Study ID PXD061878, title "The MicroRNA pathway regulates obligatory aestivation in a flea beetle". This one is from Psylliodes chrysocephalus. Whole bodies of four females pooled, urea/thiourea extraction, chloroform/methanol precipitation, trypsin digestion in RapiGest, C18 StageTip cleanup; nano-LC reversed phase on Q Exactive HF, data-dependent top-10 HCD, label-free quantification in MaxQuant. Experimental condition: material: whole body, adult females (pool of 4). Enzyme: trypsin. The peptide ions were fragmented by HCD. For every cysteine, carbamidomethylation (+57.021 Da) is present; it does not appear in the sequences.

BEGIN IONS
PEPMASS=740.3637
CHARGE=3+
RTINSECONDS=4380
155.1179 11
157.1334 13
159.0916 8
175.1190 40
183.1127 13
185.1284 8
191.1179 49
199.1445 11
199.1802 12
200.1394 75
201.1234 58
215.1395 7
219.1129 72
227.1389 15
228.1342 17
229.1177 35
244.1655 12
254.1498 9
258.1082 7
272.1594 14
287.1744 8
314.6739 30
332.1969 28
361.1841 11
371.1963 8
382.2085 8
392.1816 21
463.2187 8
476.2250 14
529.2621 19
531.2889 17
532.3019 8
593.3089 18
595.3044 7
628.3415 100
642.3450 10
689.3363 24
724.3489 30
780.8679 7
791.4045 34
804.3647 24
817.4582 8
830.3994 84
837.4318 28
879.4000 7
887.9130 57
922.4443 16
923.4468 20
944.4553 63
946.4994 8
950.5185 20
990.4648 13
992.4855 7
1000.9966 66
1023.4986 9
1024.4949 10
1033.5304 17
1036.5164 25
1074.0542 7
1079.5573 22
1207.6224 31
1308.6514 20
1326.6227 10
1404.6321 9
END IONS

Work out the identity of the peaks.
m/z 175.1190: y1 +R
m/z 476.2250: y3 +WD
m/z 689.3363: y5 +NV
m/z 804.3647: y6 +D
m/z 990.4648: y8 +SV
m/z 1404.6321: y12
m/z 780.8679: y13^2 +R
m/z 830.3994: y14^2 +V
m/z 887.9130: y15^2 +D
m/z 944.4553: y16^2 +L
m/z 1000.9966: y17^2 +L
m/z 1036.5164: y18^2 +A
m/z 219.1129: b2 +FA
m/z 332.1969: b3 +L
m/z 879.4000: y15-NH3^2
m/z 992.4855: y17-NH3^2
m/z 191.1179: a2
m/z 157.1334: internal AL-CO
m/z 185.1284: internal AL
m/z 159.0916: imm W

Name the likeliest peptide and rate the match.
#1 FALLDVRPAMDSVDNVWDR - highly likely
Further peaks fit a co-eluting peptide: DLYANTVLSGGTTMYPGIADR, 3+, precursor 739.03. Ions: b2 229.1177, y3 361.1841, b3 392.1816, b4 463.2187, y5 531.2889, y6 628.3415, y7 791.4045, y8 922.4443, y9 1023.4986